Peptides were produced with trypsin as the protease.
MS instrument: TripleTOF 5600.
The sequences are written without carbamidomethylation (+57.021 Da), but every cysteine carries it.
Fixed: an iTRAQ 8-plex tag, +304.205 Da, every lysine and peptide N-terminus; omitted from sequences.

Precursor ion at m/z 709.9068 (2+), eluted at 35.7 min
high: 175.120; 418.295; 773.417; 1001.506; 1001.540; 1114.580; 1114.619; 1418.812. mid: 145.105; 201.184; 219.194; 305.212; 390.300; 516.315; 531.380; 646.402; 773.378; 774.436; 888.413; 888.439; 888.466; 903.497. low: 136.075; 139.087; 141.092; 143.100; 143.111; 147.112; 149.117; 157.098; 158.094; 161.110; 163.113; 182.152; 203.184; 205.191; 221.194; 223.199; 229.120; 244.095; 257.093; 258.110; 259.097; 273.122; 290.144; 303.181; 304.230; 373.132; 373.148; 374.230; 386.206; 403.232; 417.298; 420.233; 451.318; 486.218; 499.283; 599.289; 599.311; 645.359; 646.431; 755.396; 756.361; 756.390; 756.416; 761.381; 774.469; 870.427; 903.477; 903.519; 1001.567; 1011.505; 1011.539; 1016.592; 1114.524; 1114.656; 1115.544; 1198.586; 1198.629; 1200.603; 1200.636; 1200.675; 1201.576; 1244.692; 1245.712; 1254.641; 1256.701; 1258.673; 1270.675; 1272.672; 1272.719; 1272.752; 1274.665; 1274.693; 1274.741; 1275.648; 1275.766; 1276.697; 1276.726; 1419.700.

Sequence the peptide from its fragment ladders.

From precursor m/z 709.9068 and charge 2+, the neutral mass comes to 1417.799 Da.

y series, C-terminal end first, starting from the mass of water plus a proton (19.018):
y1 175.120: +156.102 = R
y2 290.144: +115.024 = D
y3 403.232: +113.088 = L/I
y4 516.315: +113.083 = L/I
y5 645.359: +129.044 = E
y6 773.417: +128.058 = Q
y7 888.439: +115.022 = D
y8 1001.540: +113.101 = L/I
Delta (MH+ - last y): 417.27 = L/I with the terminal +304.21

b ions in order from the N-terminus, measured from a proton (1.007):
b1 418.295: +417.288 = L/I with the terminal +304.21
b2 531.380: +113.085 = L/I
b3 646.402: +115.022 = D
b4 774.469: +128.067 = Q
b5 903.519: +129.050 = E
b6 1016.592: +113.073 = L/I
b8 1244.692: +228.100 = maybe D + L/I, or E + V, or M + P, or N + N; order not shown
From the final b ion to the full peptide (MH+, water subtracted): 156.10 = R

Match: IIDQELLDR, calculated mass 1417.808 Da. Note that the steps do not separate L from I.

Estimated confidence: 99%
Matched peaks: 1418.81 parent; 773.42 y6; 175.12 y1; 1001.54 y8; 418.30 b1; 888.44 y7; 516.32 y4; 305.21 whole tag; 646.40 b3; 531.38 b2; 390.30 a1; 273.12 y2-NH3; 756.39 y6-NH3; 645.36 y5; 903.52 b5; 158.09 y1-NH3; 1016.59 b6; 486.22 internal IDQE; 774.47 b4; 499.28 y4-NH3; 1244.69 b8; 403.23 y3; 870.43 y7-H2O; 290.14 y2; 755.40 y6-H2O; 386.21 y3-NH3